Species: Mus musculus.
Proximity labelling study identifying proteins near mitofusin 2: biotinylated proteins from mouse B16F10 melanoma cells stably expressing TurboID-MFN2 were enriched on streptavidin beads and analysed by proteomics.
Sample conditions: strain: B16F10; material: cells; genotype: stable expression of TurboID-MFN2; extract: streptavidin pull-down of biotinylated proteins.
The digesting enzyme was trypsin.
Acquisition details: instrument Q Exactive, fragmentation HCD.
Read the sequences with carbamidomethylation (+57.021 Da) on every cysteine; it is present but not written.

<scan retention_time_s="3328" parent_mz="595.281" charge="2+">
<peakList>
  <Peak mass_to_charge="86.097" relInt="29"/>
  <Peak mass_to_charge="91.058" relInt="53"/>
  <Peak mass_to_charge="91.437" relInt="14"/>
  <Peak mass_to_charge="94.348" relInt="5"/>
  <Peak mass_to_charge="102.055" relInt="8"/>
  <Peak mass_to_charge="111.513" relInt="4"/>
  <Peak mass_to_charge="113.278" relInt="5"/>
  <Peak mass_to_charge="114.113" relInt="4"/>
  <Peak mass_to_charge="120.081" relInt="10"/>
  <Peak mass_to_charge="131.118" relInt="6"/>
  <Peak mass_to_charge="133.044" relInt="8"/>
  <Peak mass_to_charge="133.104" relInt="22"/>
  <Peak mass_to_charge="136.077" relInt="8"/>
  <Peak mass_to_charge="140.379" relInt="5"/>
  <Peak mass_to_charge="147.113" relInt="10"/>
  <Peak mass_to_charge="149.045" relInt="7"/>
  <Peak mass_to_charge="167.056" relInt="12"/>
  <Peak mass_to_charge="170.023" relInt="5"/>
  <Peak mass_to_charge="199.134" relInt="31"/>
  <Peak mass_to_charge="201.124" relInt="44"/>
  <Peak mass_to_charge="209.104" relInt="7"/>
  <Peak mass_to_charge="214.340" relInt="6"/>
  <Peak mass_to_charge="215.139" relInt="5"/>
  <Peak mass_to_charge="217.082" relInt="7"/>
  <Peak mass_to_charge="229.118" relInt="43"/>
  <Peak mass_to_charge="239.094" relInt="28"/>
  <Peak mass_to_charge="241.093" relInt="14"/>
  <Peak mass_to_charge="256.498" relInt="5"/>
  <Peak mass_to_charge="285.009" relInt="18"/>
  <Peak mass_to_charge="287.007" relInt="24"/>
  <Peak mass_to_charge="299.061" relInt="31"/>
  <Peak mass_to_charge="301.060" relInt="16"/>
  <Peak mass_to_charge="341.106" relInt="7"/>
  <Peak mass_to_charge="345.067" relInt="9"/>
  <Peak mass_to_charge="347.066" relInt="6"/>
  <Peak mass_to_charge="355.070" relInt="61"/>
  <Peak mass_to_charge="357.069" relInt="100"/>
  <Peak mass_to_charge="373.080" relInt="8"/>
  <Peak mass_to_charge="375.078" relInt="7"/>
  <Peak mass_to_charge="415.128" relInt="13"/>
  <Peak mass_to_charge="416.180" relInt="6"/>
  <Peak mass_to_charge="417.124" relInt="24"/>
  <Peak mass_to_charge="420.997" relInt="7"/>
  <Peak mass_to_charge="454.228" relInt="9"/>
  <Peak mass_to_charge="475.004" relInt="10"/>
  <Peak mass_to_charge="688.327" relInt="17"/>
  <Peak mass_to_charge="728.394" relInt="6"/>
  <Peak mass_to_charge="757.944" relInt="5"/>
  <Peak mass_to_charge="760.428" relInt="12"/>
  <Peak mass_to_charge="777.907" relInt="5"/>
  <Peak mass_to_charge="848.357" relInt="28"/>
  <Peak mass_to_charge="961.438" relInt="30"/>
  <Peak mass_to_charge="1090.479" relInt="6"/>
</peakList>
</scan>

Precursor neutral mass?
It comes to 1188.547 Da, via (m/z − 1.00728) × 2.

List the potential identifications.
VELCSFSGYK
Confidence: 0.99
Runners-up: n/a

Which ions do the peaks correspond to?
{"201.124": "a2", "229.118": "b2", "961.438": "y8", "86.097": "immonium L/I", "848.357": "y7", "688.327": "y6", "147.113": "y1", "120.081": "immonium F", "454.228": "y4", "136.077": "immonium Y", "102.055": "immonium E", "133.044": "immonium C(cam)", "1090.479": "y9"}

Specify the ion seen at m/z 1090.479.
You are looking at y9 at m/z 1090.479, which corresponds to the last 9 residues (ELCSFSGYK), charge 1+.

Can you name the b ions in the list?
b2.